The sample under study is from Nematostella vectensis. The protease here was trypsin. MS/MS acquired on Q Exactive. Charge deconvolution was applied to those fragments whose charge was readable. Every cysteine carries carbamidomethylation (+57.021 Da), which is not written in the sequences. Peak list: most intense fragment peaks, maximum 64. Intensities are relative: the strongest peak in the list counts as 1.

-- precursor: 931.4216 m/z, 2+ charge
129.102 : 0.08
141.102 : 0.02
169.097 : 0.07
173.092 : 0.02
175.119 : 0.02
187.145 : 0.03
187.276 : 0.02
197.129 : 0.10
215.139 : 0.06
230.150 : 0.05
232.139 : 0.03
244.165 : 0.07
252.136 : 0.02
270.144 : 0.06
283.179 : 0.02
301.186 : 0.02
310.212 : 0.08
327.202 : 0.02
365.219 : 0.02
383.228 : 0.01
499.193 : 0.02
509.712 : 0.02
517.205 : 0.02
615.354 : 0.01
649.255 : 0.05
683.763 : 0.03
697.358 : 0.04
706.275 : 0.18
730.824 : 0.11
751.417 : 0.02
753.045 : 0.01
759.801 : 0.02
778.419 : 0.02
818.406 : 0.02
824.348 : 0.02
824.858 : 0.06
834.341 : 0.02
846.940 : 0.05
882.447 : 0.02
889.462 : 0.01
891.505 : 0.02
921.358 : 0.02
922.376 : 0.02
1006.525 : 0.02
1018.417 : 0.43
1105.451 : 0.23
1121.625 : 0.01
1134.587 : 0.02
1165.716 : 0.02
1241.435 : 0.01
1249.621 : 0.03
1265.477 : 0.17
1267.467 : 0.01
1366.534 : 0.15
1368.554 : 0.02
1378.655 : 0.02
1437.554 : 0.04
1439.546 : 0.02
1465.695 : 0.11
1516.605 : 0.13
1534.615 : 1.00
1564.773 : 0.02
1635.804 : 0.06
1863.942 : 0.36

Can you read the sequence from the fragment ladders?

Given a precursor m/z of 931.4216 and a charge of 2+, the neutral mass equals 1860.829 Da.

y series | from C-terminus | start H2O + H+ (19.018):
y1 175.119: +156.101 = R
y2 232.139: +57.020 = G
y 649.255: +417.116 = a stretch that the mass alone does not identify
y 706.275: +57.020 = G
y 834.341: +128.066 = Q
y 921.358: +87.017 = S
y 1018.417: +97.059 = P
y 1105.451: +87.034 = S
y 1265.477: +160.026 = C(+57.02)
y 1366.534: +101.057 = T
y 1437.554: +71.020 = A
y 1534.615: +97.061 = P
MH+ minus the last y ion: 327.22 = a stretch that the mass alone does not identify

What the steps support is <gap 327.22>PATCSPSQG<gap 417.116>GR; they leave the rest open.

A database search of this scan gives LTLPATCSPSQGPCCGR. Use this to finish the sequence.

327.22 = LTL (calculated 327.216)
417.116 = PC[Carbamidomethyl]C[Carbamidomethyl] (calculated 417.114)
The whole peptide comes to 1860.828 Da, against 1860.829 measured.

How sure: near certain, 99%
Labelled peaks: 175.119 y1 | 232.139 y2 | 649.255 y5 | 706.275 y6 | 834.341 y7 | 921.358 y8 | 1018.417 y9 | 509.712 y9²⁺ | 1105.451 y10 | 1265.477 y11 | 1366.534 y12 | 683.763 y12²⁺ | 1437.554 y13 | 1534.615 y14 | 824.348 y15²⁺ | 215.139 b2 | 1516.605 y14-H2O | 197.129 b2-H2O | 310.212 b3-H2O | 187.145 a2 | 141.102 internal PA-CO | 169.097 internal PA | 173.092 internal AT | 252.136 internal PAT-H2O | 270.144 internal PAT | 383.228 internal TLPA | 517.205 internal PATCS